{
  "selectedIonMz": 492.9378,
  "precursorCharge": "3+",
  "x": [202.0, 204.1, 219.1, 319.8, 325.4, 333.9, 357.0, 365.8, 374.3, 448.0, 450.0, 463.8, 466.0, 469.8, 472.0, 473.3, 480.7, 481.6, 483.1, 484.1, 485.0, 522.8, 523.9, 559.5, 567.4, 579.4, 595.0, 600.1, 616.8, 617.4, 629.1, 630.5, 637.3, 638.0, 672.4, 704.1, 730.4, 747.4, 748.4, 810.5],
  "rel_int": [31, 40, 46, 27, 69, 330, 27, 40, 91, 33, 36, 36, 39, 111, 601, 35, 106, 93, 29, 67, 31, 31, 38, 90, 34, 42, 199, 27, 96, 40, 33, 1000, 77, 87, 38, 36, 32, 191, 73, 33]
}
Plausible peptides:
1) RKLNAM(+15.99)PAVFEGK (secure, 99%)
Modified residues: oxidation on M6
Formula: C65H109N19O18S
Mass error: -0.2 ppm
Matched intensity: 15%
Protein: amidophosphoribosyltransferase (CHLRE_05g234638v5, A0A2K3DSL4)
Position in protein: 438-450
Precursor neutral mass: 1475.792 Da
Order not fixed by the main ion series: R1-A5, P7-A8, V9-E11, G12-K13
Fragment matches:
204.1 y2
374.3 y7++
448.0 y8++
450.0 b8++
579.4 y5
637.3 b11++
730.4 b6
747.4 y7
748.4 y7 13C

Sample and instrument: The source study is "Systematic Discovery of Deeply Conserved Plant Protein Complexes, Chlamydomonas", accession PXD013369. Source species: Chlamydomonas reinhardtii. Recorded for this sample: run type: fraction series; strain: UTEX 2337 (cell wall-less); material: whole cells; extract: nuclear extract (CelLytic PN kit); method: size exclusion fractionation (BioSep-SEC-s4000), Orbitrap Fusion; fraction: 27. Peptides were generated by digestion with trypsin. Fragment m/z values are accurate only to about 0.5.